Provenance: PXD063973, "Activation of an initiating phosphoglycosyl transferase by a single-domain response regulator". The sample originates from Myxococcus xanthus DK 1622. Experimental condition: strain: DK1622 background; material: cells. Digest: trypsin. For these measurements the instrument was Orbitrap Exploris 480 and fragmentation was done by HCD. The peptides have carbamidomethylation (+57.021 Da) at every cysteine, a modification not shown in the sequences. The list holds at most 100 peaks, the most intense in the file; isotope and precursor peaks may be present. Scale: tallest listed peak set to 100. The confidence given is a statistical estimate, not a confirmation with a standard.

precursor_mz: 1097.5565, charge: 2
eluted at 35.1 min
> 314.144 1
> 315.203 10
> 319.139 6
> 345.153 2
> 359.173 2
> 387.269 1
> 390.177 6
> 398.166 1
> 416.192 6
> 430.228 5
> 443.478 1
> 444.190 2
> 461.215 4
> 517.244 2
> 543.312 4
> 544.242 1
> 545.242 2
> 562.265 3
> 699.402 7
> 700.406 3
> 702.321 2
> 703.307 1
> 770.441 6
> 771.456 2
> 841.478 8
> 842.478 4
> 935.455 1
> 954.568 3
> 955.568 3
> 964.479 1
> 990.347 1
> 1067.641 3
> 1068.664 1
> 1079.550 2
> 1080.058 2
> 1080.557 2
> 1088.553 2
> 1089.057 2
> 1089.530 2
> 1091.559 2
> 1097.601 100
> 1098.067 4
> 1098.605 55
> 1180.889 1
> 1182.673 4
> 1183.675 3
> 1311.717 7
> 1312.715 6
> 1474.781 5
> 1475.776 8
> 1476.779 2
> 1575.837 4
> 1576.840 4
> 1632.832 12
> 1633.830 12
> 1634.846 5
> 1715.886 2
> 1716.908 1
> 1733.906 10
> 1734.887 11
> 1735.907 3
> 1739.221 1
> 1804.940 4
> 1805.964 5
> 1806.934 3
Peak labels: 315.203 y3 +PAK | 430.228 y4 +D | 543.312 y5 +I | 699.402 y7 +GV | 770.441 y8 +A | 841.478 y9 +A | 954.568 y10 +L | 1067.641 y11 +L | 1182.673 y12 +D | 1311.717 y13 +E | 1474.781 y14 +Y | 1575.837 y15 +T | 1632.832 y16 +G | 1733.906 y17 +T | 1804.940 y18 +A | 319.139 b3 +GFN | 390.177 b4 +A | 461.215 b5 +A | 562.265 b6 +T | 1715.886 y17-H2O | 444.190 b5-NH3 | 544.242 b6-H2O | 545.242 b6-NH3 | 702.321 b8-H2O | 703.307 b8-NH3 | 1088.553 p-H2O++ | 700.406 y7 isotope | 842.478 y9 isotope | 955.568 y10 isotope | 1089.057 p-H2O++ isotope | 1183.675 y12 isotope | 1312.715 y13 isotope | 1475.776 y14 isotope | 1476.779 y14 2nd isotope | 1576.840 y15 isotope | 1633.830 y16 isotope | 1634.846 y16 2nd isotope
Proposed peptide: GFNAATGTYEDLLAAGVIDPAK
Certainty: very high
Matched intensity: 44% | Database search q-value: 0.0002 | Protein: Chaperonin GroEL 2 (groEL2, Q1D2S1) | Location: 475-496 | Species: Myxococcus xanthus | Peptide ends: one end was not made by the enzyme | Order not fixed by the main ion series: G1-N3, G16-V17, P20-K22